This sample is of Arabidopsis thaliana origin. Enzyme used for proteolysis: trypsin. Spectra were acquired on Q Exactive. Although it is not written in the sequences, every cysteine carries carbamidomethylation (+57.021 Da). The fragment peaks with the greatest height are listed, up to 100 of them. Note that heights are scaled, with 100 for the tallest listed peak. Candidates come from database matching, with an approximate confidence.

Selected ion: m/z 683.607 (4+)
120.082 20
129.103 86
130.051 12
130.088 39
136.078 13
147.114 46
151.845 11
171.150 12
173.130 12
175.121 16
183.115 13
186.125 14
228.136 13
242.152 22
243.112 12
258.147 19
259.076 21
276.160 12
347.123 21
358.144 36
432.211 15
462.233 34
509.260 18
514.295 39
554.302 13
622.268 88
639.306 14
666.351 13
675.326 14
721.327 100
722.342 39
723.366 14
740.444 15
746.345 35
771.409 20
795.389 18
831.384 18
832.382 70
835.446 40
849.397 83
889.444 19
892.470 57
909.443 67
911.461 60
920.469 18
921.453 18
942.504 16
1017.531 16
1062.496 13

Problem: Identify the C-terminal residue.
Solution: Lysine (K).

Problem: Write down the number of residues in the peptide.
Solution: Number of residues: 24.

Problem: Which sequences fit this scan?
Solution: KAEGKPYDKPNIVTGANVQVCWEK (0.99)

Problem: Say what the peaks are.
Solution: y1+ at 147.114, y2+ at 276.160, y3+ at 462.233, y4+ at 622.268, y5+ at 721.327, y6+ at 849.397, y8+ at 1062.496, b5+ at 514.295, b8+ at 889.444, b9+ at 1017.531, b14++ at 771.409, b16++ at 835.446, b17++ at 892.470, y1-H2O+ at 129.103, y1-NH3+ at 130.088, y2-H2O+ at 258.147, y6-H2O+ at 831.384, y6-NH3+ at 832.382, b2-NH3+ at 183.115, internal GK at 186.125, immonium Y at 136.078

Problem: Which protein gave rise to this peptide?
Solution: Glutamate decarboxylase 2 (GAD2, Q42472), residues 145 to 168.

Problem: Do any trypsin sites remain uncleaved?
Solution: missed=1; after K1.

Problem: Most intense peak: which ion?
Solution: Ion: y5+. m/z: 721.327. Corresponds to the last 5 residues (VCWEK), charge 1+.

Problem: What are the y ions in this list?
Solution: y1, y2, y3, y4, y5, y6 and y8.